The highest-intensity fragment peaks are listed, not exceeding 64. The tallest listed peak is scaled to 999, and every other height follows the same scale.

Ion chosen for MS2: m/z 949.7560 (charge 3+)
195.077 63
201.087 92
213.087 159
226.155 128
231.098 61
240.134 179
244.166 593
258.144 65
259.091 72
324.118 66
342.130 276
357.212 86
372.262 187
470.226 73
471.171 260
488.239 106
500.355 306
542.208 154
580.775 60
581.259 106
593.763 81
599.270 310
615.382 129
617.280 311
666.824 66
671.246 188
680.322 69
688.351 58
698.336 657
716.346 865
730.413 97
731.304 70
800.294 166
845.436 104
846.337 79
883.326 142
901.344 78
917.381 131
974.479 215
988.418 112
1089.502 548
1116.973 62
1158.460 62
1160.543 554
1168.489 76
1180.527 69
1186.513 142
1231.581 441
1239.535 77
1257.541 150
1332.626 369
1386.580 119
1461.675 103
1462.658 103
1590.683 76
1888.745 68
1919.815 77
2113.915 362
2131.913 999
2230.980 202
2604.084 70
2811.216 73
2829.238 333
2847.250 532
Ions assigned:
* 201.09 = int. EA
* 213.09 = b2-H2O
* 226.16 = y2-H2O
* 231.10 = b2
* 240.13 = int. EK-H2O
* 244.17 = y2
* 258.14 = int. EK
* 259.09 = int. EE
* 342.13 = b3-H2O
* 357.21 = int. KEV
* 372.26 = y3
* 470.23 = b4-H2O
* 471.17 = int. PDEE
* 488.24 = b4
* 500.36 = y4
* 542.21 = int. PDEEA
* 580.78 = y10²⁺
* 593.76 = b10²⁺
* 599.27 = b5-H2O
* 615.38 = y5
* 617.28 = b5
* 666.82 = y12²⁺
* 688.35 = a6
* 698.34 = b6-H2O
* 716.35 = b6
* 730.41 = y6
* 845.44 = y7
* 974.48 = y8
* 1089.50 = y9
* 1160.54 = y10
* 1168.49 = b10-H2O
* 1180.53 = y21²⁺
* 1186.51 = b10
* 1231.58 = y11
* 1239.54 = b11-H2O
* 1257.54 = b11
* 1332.63 = y12
* 1386.58 = b12
* 1461.68 = y13
* 1919.82 = y17
* 2113.92 = y19-H2O
* 2131.91 = y19
* 2230.98 = y20
* 2604.08 = b23
* 2847.25 = p
Plausible peptides:
  ETEKEVPDEEAEETAADEDDDKKPK (high)
Calculated monoisotopic mass: 2846.2465 Da
Bonds covered: 19 of 24
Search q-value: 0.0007
Measured neutral mass: 2846.246 Da
Residues the ladder does not order: E1-T2, E3-K4, P7-D8, P24-K25

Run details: The sample is from Verticillium dahliae JR2. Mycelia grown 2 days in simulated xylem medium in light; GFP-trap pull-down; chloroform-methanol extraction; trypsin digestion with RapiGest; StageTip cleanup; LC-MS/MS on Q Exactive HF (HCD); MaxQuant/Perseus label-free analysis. Sample conditions: strain: JR2; material: mycelium; medium: simulated xylem medium; time: 2 days; extract: GFP pull-down eluate. Proteolytic enzyme: trypsin. The mass spectrometer used for acquisition was Q Exactive HF. Multiply charged fragments may be listed at their singly charged m/z, since the data were charge-deconvoluted.